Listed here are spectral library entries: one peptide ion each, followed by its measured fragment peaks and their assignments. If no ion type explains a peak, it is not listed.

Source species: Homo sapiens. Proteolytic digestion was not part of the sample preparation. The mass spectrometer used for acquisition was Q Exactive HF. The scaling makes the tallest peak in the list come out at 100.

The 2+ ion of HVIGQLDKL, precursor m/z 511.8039
72.082 32 imm V
84.045 10 imm Q-NH3
84.082 72 imm K-NH3
86.097 100 imm L/I
101.072 5 imm Q
110.072 66 imm H
132.102 5 y1
209.140 65 a2
237.135 55 b2
244.130 12 int. DK
260.197 24 y2
299.172 12 int. IGQ
332.209 8 b3-H2O
350.220 7 b3
414.199 5 int. GQLD
535.301 23 b5
648.383 11 b6
673.390 15 y6
763.409 36 b7
786.472 42 y7
885.543 8 y8
1022.599 34 prec
How sure: 0.99

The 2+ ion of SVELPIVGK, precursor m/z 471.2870
72.082 8 imm V
86.097 25 imm L/I
102.055 5 imm E
159.113 100 a2
187.108 33 b2
204.134 5 y2
211.144 9 int. LP
303.202 26 y3
316.150 11 b3
513.340 51 y5
755.465 11 y7
How sure: 0.99

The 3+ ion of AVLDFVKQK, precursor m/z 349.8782
84.081 15 imm K-NH3
86.097 92 imm L/I
120.081 25 imm F
129.103 34 y1-H2O
143.118 100 a2
147.113 3 y1
171.113 12 b2
201.124 18 int. LD-CO
228.171 4 int. VK
229.119 7 int. LD
235.108 13 int. DF-CO
257.161 13 y2-H2O
258.145 13 y2-NH3
263.102 14 int. DF
275.171 13 y2
325.205 7 y5++
376.185 5 int. LDF
382.719 5 y6++
403.266 30 y3
502.335 18 y4
649.403 30 y5
764.432 42 y6
How sure: 0.99

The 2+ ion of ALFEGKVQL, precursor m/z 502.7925
72.082 6 imm V
84.082 3 imm K-NH3
86.097 42 imm L/I
101.072 1 imm Q
120.081 60 imm F
132.102 8 y1
157.134 100 a2
185.129 41 b2
186.124 12 int. GK
228.135 6 int. VQ
242.150 5 y2-H2O
243.135 4 y2-NH3
249.124 20 int. FE-CO
260.161 5 y2
277.119 18 int. FE
285.193 4 int. GKV
315.167 4 b6-NH3++
332.197 3 b3
334.140 3 int. FEG
342.204 1 y3-NH3
359.230 3 y3
413.252 3 int. GKVQ
414.235 11 int. EGKV
462.236 13 int. FEGK
487.327 3 y4
527.320 3 y5-NH3
544.347 46 y5
655.379 14 y6-H2O
673.390 34 y6
745.427 1 b7
803.430 4 y7-NH3
820.459 50 y7
How sure: 0.99